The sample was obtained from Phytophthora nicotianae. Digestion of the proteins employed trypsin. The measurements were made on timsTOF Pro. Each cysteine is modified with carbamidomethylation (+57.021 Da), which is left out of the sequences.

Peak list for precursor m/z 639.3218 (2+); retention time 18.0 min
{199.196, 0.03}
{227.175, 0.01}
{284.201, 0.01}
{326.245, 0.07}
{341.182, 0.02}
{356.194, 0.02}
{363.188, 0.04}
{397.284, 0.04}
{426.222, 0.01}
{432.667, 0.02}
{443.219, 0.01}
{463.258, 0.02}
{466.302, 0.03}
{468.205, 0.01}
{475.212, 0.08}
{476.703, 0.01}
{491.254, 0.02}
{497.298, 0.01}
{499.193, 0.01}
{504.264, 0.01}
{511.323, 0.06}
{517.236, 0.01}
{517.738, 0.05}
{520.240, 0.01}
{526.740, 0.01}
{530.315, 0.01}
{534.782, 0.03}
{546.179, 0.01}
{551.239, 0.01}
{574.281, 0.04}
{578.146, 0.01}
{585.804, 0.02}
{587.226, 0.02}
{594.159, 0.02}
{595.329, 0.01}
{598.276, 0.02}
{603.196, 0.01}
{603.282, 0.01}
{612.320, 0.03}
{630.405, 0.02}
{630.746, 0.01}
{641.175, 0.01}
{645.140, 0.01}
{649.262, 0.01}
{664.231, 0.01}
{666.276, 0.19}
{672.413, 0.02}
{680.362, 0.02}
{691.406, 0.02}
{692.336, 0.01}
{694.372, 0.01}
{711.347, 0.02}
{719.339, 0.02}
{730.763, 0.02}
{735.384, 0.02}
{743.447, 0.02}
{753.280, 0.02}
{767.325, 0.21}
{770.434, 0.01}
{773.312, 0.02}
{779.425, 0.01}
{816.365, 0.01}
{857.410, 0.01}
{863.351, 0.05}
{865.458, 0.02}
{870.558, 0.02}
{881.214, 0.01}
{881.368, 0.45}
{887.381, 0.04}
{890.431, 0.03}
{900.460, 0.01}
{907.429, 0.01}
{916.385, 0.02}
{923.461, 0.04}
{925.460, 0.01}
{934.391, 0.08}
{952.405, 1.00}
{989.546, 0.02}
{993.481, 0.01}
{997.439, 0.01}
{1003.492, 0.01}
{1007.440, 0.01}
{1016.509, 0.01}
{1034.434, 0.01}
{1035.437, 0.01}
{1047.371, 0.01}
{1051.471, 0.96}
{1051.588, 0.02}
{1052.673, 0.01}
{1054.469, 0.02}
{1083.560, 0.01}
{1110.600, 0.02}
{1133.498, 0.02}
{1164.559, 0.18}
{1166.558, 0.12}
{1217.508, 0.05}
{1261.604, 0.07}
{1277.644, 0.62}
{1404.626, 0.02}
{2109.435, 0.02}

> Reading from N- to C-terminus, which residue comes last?
Lysine, K.

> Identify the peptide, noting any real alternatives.
ILVANTGMDTDK
Certainty: 0.99

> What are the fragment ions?
- y9, 952.405
- y10, 1051.471
- precursor, 1277.644
- y8, 881.368
- y7, 767.325
- y6, 666.276
- y11, 1164.559
- y9-H2O, 934.391
- b3, 326.245
- b5, 511.323
- y8-H2O, 863.351
- b4, 397.284
- y3, 363.188
- b10, 1016.509
- b2, 227.175
- y10-H2O++, 517.236
- y9++, 476.703

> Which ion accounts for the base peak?
m/z 952.405 is y9: the last 9 residues (ANTGMDTDK), charge 1+.

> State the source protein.
CCT-beta (L915_03037, W2HFA9), residues 250 to 261 (other genes whose proteins hold it: 3).

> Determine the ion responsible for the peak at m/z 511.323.
Ion b5 is the peak at m/z 511.323: the first 5 residues (ILVAN), charge 1+.